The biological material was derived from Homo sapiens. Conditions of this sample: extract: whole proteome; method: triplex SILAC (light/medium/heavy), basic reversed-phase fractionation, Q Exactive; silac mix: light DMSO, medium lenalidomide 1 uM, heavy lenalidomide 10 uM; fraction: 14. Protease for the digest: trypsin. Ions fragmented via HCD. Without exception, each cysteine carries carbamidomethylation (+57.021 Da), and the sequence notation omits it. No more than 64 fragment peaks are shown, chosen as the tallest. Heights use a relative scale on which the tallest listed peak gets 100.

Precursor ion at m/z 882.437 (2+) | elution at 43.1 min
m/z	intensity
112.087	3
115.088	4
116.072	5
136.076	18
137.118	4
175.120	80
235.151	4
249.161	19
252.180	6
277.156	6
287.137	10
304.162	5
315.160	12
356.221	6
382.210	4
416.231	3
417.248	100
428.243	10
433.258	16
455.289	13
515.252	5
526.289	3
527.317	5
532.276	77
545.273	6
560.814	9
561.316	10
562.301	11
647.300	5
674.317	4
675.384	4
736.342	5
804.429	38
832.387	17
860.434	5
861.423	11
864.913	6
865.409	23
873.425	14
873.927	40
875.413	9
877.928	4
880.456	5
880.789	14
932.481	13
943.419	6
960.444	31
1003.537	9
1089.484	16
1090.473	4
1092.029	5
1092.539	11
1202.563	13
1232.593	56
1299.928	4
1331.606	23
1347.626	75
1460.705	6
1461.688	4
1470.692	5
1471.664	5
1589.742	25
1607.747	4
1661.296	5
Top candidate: YIRELEQANDDLER (99%)
Modifications: none; Calculated monoisotopic mass: 1762.8486 Da; Intensity explained: 78%; Bond coverage: 12 of 13; Source protein: Nuclear distribution protein nudE homolog 1 (NDE1, Q9NXR1); Species: Homo sapiens; Observed mass: 1762.859 Da; Residues whose order the peaks leave open: Y1-I2
Peak identities:
175.120	y1 +R
304.162	y2 +E
417.248	y3 +L
532.276	y4 +D
647.300	y5 +D
832.387	y7 +AN
960.444	y8 +Q
1089.484	y9 +E
1202.563	y10 +L
1331.606	y11 +E
277.156	b2 +YI
433.258	b3 +R
562.301	b4 +E
675.384	b5 +L
804.429	b6 +E
932.481	b7 +Q
1003.537	b8 +A
1232.593	b10 +ND
1347.626	b11 +D
674.317	b11++
1460.705	b12 +L
1589.742	b13 +E
287.137	y2-NH3
515.252	y4-NH3
943.419	y8-NH3
1470.692	y12-NH3
416.231	b3-NH3
545.273	b4-NH3
249.161	a2
873.425	precursor-H2O++
873.927	precursor-NH3++
112.087	imm. R-NH3
136.076	imm. Y